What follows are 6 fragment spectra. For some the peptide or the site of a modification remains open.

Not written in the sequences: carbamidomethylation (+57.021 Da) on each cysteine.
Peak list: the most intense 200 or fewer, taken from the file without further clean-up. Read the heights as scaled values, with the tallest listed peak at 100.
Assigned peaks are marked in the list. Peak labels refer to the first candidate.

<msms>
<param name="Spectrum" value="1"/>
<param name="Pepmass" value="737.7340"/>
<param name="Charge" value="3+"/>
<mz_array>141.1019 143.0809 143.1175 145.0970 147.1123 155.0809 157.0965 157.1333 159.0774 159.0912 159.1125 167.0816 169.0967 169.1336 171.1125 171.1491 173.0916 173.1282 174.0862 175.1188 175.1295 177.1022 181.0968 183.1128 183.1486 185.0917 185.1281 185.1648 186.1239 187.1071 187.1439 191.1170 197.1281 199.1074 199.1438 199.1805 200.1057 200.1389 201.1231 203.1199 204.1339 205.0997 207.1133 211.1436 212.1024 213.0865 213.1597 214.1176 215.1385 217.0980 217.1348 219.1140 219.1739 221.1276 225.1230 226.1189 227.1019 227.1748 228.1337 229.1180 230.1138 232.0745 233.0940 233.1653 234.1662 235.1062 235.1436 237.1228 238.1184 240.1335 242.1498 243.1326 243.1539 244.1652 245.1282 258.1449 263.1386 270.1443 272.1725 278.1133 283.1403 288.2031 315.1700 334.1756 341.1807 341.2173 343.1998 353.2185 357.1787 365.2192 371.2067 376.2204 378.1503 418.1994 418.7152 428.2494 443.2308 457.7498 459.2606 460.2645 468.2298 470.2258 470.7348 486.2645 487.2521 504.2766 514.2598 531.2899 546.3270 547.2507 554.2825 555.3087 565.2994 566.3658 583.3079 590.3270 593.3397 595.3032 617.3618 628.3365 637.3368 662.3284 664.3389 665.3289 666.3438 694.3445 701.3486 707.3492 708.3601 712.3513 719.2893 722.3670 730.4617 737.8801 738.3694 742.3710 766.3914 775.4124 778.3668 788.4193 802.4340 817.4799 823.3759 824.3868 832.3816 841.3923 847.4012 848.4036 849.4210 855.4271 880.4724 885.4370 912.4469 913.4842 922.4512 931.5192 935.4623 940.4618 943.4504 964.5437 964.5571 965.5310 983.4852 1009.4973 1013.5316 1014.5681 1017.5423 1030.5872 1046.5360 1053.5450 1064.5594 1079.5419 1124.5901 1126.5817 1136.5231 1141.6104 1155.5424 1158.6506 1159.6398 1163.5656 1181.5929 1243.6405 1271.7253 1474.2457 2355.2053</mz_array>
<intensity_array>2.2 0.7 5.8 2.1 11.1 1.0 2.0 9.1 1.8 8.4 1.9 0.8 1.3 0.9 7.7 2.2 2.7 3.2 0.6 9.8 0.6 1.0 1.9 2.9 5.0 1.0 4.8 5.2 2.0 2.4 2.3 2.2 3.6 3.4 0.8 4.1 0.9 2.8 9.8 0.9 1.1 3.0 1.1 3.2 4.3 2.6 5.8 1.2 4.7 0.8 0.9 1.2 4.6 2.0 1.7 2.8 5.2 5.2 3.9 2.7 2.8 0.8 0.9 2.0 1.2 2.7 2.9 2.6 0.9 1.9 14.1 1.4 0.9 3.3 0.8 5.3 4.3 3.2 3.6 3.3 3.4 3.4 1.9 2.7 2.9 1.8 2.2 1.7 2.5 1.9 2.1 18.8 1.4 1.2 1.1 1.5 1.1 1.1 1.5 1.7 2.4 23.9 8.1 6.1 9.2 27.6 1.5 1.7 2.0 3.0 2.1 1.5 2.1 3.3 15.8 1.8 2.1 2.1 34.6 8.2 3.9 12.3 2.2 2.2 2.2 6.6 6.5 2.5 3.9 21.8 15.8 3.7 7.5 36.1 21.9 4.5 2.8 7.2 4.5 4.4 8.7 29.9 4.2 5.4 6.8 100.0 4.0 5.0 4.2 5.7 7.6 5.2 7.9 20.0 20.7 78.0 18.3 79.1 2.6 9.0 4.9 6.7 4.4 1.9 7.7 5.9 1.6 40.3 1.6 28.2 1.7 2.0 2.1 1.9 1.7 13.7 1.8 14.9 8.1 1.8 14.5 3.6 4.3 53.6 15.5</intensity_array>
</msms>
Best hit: unassigned
Precursor neutral mass: 2210.180 Da

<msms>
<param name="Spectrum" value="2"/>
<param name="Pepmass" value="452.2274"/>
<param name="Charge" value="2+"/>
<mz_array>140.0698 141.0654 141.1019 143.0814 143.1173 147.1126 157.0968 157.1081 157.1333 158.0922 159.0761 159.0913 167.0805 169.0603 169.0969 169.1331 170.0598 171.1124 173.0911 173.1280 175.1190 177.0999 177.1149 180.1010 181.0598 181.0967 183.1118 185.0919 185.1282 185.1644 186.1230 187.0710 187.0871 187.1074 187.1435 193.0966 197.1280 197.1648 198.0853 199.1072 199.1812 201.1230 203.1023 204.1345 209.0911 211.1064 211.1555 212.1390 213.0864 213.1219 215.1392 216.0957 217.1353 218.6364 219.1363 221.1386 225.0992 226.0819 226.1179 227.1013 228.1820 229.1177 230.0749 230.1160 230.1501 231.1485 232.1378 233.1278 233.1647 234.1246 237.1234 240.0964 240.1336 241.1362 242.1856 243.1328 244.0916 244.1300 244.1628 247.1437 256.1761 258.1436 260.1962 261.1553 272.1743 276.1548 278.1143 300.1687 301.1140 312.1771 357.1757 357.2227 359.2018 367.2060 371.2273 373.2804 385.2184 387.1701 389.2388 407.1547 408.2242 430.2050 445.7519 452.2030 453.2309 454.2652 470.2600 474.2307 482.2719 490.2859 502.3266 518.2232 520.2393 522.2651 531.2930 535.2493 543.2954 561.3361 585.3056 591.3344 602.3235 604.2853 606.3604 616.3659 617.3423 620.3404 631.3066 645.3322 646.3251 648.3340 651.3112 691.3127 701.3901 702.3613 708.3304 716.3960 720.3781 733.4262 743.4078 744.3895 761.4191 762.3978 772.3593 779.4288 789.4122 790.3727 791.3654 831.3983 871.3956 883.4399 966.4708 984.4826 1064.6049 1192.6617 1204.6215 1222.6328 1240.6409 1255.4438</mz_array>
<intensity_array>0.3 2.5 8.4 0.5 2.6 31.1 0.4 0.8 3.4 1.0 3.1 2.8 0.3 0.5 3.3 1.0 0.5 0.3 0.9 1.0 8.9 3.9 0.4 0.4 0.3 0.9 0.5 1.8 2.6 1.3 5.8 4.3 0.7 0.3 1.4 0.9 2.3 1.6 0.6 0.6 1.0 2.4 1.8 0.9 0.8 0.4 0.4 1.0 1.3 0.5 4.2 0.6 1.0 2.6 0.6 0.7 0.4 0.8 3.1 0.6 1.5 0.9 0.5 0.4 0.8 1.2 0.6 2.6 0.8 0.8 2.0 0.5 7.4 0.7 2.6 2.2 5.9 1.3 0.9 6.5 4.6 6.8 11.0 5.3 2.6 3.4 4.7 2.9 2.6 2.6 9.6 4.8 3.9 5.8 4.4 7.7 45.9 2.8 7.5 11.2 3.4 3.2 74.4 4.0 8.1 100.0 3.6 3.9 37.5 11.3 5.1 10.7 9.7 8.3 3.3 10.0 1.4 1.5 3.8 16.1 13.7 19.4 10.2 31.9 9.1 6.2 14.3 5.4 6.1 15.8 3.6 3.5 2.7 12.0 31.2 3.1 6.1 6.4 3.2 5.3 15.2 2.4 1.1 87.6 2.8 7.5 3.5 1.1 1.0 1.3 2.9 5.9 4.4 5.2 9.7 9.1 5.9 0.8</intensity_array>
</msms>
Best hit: unidentified
Precursor neutral mass: 902.440 Da

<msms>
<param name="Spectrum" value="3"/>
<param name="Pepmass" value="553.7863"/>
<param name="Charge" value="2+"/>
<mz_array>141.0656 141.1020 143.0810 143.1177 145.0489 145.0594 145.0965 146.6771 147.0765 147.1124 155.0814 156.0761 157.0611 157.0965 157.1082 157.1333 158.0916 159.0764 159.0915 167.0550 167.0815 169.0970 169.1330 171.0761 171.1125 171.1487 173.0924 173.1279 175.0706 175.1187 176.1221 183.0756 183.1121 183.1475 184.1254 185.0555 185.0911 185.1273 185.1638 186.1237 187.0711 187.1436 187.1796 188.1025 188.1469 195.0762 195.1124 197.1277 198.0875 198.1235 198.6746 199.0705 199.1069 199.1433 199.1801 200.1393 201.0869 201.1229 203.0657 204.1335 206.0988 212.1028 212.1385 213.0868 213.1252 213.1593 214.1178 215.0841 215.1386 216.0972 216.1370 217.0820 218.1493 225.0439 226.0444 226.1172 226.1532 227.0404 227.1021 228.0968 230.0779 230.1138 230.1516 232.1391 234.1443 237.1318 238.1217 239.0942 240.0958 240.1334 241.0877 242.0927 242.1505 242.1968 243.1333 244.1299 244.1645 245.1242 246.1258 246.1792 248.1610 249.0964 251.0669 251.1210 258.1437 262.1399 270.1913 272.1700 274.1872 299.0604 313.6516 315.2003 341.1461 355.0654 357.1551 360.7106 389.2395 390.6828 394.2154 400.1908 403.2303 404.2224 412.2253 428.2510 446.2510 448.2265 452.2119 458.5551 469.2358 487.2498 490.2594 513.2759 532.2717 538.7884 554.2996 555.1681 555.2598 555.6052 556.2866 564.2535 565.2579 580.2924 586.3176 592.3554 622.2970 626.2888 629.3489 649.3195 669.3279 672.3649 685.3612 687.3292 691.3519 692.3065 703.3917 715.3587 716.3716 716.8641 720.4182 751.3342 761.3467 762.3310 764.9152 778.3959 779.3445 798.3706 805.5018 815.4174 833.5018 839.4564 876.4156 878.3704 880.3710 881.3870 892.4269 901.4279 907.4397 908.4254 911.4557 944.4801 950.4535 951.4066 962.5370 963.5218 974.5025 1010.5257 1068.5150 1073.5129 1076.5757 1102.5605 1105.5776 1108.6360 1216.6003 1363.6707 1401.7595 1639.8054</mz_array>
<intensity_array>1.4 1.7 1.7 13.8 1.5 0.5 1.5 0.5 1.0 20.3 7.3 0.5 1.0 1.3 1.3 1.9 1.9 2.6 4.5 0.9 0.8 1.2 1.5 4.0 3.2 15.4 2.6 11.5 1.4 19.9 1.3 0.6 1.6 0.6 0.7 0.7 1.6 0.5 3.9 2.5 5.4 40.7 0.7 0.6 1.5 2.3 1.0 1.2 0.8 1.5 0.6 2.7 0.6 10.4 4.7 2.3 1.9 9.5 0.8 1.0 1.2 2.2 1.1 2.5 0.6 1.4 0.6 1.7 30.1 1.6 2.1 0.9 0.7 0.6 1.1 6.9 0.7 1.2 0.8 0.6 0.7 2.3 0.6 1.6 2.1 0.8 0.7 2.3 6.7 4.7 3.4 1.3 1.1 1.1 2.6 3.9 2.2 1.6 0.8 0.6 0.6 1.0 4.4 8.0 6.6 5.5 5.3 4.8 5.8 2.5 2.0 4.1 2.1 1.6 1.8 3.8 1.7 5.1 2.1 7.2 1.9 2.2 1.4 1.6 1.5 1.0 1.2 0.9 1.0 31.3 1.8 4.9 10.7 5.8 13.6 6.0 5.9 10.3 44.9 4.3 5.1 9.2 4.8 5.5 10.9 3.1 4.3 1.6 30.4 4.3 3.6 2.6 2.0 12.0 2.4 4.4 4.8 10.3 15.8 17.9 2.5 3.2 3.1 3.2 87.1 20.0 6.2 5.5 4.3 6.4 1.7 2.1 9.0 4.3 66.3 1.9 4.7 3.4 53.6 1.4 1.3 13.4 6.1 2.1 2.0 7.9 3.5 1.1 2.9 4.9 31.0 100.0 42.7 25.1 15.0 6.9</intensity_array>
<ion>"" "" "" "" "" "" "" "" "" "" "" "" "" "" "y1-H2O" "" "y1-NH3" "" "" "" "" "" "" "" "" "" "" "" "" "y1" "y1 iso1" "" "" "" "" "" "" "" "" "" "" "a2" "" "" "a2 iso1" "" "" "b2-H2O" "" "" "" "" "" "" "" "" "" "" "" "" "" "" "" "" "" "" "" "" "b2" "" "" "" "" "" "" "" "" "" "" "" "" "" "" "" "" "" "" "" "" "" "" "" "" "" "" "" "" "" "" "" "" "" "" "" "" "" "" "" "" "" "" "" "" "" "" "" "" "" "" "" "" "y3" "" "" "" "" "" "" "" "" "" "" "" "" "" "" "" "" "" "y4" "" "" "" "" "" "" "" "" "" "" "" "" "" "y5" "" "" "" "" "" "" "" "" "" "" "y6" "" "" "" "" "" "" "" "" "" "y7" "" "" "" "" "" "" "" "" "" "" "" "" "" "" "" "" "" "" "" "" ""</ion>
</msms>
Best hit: TLISQCQTR, highly likely, 85%
Source protein: Dedicator of cytokinesis protein 4 (DOCK4, Q8N1I0) | Precursor neutral mass: 1105.558 Da

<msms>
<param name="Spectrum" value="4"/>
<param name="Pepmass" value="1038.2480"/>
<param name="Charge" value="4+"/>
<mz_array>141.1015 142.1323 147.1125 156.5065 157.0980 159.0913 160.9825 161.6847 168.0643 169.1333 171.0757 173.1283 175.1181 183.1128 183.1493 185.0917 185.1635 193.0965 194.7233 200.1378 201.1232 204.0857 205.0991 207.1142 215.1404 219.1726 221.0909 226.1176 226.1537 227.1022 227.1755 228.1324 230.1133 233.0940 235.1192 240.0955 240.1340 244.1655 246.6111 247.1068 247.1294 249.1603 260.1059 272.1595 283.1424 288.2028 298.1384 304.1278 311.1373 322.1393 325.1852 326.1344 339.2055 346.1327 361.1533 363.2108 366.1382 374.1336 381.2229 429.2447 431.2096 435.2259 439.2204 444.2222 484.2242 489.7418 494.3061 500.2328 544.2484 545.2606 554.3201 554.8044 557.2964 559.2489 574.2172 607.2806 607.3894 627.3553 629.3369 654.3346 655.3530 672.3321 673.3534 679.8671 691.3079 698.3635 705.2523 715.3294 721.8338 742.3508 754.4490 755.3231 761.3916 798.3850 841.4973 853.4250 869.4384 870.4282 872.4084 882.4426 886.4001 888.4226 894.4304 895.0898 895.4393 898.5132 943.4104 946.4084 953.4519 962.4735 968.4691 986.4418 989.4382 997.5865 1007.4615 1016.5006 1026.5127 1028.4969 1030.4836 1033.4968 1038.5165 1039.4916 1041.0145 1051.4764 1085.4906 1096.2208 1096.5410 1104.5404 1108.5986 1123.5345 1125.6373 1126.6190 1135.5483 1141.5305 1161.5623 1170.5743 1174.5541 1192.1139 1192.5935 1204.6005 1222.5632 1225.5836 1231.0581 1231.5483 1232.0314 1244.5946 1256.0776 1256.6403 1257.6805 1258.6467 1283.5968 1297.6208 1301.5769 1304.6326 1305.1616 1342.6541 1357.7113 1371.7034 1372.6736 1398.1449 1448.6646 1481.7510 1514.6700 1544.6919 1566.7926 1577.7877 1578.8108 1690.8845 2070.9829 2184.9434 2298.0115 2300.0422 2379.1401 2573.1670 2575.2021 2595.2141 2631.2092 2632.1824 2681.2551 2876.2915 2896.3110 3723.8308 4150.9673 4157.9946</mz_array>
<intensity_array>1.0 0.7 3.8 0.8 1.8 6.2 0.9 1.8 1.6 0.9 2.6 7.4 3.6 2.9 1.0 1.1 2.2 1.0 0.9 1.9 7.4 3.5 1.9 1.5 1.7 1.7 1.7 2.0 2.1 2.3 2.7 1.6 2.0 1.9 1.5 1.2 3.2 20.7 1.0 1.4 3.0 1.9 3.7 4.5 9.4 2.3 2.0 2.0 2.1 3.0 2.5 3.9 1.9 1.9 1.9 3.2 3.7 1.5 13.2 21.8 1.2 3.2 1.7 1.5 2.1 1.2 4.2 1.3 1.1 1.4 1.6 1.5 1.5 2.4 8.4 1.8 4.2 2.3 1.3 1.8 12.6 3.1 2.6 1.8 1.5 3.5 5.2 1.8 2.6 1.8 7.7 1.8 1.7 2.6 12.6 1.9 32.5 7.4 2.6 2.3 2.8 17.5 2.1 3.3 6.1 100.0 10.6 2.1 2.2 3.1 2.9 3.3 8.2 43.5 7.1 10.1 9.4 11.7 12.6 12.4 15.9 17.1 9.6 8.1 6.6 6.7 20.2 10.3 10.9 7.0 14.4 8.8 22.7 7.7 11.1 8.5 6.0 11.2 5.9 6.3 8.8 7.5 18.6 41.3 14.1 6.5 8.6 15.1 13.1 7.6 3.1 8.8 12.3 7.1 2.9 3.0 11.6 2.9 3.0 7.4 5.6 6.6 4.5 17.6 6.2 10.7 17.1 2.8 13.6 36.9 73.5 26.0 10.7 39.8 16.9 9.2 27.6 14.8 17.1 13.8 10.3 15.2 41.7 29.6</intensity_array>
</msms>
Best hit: unidentified
Precursor neutral mass: 4148.963 Da

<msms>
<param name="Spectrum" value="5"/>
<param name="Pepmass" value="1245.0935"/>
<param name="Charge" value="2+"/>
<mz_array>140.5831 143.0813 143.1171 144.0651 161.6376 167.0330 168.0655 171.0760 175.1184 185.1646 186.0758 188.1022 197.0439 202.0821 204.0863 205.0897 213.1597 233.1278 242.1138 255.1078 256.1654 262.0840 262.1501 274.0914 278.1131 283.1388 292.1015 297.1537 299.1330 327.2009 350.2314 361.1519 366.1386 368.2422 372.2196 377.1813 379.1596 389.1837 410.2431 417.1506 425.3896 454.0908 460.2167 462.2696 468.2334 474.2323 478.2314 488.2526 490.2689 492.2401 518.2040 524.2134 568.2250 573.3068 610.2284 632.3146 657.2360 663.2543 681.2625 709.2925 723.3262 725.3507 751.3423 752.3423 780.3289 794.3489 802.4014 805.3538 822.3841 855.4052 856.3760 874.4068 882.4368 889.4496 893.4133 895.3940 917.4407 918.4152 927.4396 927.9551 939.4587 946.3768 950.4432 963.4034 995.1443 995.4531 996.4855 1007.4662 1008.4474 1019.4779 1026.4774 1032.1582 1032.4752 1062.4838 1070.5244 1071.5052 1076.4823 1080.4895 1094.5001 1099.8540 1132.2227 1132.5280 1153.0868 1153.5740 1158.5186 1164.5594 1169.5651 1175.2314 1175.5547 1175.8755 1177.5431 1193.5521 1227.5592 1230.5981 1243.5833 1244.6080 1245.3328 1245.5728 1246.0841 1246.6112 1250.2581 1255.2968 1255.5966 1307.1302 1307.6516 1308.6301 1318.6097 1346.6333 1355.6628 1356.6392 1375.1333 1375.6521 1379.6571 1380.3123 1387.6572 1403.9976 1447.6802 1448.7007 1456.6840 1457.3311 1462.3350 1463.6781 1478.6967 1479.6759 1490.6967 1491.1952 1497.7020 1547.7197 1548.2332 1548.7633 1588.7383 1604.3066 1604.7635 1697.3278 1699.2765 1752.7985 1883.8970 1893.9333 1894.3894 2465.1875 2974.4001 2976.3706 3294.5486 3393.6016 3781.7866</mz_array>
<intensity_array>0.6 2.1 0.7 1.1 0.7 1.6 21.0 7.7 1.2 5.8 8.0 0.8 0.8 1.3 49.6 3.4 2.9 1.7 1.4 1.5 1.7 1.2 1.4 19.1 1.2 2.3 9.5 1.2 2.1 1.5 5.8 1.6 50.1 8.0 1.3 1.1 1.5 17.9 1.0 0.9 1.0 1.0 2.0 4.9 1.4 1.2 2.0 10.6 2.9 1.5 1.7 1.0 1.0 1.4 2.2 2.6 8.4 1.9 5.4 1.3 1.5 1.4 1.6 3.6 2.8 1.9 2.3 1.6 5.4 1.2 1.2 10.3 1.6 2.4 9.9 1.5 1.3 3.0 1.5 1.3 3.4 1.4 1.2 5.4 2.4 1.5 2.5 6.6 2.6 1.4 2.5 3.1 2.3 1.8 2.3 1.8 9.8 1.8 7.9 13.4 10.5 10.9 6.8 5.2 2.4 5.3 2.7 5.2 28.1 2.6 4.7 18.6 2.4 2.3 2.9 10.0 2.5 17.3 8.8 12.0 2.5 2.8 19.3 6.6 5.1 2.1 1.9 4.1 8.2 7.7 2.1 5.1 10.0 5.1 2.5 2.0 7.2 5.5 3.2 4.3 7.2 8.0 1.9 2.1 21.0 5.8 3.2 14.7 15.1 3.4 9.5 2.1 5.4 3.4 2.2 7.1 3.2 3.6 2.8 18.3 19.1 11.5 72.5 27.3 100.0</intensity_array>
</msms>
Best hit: no confident match
Precursor neutral mass: 2488.172 Da

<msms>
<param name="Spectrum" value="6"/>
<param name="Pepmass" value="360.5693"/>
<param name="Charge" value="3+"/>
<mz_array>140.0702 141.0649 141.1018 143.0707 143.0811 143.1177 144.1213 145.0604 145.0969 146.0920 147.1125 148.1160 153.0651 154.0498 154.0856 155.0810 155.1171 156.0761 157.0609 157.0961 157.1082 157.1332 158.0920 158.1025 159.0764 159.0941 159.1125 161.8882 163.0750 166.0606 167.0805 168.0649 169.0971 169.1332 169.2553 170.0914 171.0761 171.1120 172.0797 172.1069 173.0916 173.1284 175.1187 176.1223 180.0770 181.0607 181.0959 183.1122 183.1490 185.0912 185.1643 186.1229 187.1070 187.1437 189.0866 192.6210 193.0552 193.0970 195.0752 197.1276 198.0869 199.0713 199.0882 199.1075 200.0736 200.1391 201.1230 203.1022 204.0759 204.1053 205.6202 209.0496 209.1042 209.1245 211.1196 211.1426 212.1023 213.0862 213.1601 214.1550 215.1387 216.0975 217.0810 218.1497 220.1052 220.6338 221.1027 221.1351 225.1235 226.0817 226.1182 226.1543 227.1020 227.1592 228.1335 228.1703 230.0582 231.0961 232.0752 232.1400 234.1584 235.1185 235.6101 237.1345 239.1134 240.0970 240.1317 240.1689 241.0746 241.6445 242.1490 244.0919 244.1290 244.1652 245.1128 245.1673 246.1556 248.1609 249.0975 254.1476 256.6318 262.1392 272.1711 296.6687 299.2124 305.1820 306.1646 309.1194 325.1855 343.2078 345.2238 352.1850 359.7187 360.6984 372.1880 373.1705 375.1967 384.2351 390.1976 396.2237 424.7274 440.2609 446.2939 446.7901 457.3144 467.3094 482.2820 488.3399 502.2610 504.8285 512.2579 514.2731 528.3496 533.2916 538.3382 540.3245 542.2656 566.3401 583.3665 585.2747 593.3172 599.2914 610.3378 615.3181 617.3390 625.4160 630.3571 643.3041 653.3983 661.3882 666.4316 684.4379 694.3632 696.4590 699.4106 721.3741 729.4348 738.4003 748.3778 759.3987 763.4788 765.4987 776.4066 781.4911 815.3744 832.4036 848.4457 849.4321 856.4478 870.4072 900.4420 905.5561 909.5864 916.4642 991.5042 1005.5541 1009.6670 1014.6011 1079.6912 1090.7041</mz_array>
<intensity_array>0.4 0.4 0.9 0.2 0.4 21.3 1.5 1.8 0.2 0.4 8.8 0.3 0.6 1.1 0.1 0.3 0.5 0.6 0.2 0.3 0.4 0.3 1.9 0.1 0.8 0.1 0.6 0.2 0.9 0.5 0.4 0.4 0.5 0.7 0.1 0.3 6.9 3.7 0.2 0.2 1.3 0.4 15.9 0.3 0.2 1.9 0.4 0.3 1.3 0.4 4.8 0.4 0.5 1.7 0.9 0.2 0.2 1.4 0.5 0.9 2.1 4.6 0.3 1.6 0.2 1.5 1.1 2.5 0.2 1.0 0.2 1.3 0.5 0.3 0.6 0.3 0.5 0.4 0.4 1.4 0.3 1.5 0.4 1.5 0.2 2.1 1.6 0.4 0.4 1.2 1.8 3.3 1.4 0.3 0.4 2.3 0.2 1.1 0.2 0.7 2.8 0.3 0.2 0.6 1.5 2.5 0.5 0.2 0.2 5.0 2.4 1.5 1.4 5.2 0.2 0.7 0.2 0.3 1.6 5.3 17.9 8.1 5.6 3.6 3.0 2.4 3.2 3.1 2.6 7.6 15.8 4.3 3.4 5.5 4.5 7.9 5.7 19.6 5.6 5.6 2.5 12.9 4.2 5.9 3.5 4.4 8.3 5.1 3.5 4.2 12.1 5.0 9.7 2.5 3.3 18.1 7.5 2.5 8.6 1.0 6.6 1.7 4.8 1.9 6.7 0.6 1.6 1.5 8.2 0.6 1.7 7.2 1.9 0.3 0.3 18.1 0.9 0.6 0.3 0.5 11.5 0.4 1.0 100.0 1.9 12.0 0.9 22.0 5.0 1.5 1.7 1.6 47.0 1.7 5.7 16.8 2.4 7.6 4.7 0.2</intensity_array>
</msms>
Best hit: no confident match
Precursor neutral mass: 1078.686 Da

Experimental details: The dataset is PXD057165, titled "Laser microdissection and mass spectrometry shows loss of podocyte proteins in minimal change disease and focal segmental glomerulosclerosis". The sample derives from Homo sapiens. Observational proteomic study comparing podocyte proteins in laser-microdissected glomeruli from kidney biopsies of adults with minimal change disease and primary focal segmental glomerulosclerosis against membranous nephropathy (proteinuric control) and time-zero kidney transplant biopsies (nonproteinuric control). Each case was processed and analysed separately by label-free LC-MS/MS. The sample: material: kidney glomeruli (laser-microdissected, FFPE biopsy); clinical group: membranous nephropathy. Protease used: trypsin. Data acquired on Q Exactive.